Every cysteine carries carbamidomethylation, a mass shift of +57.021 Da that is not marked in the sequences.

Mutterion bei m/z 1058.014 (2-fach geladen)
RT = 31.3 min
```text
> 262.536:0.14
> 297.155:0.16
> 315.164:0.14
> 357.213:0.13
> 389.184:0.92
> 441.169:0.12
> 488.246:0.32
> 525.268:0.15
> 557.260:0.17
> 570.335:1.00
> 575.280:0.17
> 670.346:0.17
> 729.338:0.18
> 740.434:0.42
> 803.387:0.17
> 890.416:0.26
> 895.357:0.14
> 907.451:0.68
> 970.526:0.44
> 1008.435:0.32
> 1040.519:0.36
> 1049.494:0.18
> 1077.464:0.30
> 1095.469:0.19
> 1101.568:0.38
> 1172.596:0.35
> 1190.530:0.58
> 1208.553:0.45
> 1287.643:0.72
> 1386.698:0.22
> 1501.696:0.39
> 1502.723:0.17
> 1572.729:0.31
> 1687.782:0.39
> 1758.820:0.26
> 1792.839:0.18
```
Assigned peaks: 570.335 y5, 740.434 y7 +GL, 970.526 y9 +TE, 1101.568 y10 +M, 1172.596 y11 +A, 1287.643 y12 +D, 1386.698 y13 +V, 1687.782 y16 +DAD, 1758.820 y17 +A, 357.213 b4, 729.338 b8, 525.268 b6-H2O, 1049.494 precursor-NH3++
Call: AATLADADVDAMTEGLPQGLR
Confidence: 0.90
Mods: none
Monoisotopic mass: 2114.0314 Da
Matched intensity: 41%
Backbone bonds with an ion: 9 of 20
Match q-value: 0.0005
Protein: non-specific serine/threonine protein kinase (MXAN_4841, Q1D2X1)
Position in protein: 309-329
Species: Myxococcus xanthus

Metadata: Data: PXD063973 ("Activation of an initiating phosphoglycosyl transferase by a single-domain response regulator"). Sample from Myxococcus xanthus DK 1622. Sample details: strain: DK1622 background; material: cells. The digestion used trypsin. Instrument: Orbitrap Exploris 480 (fragmentation by HCD).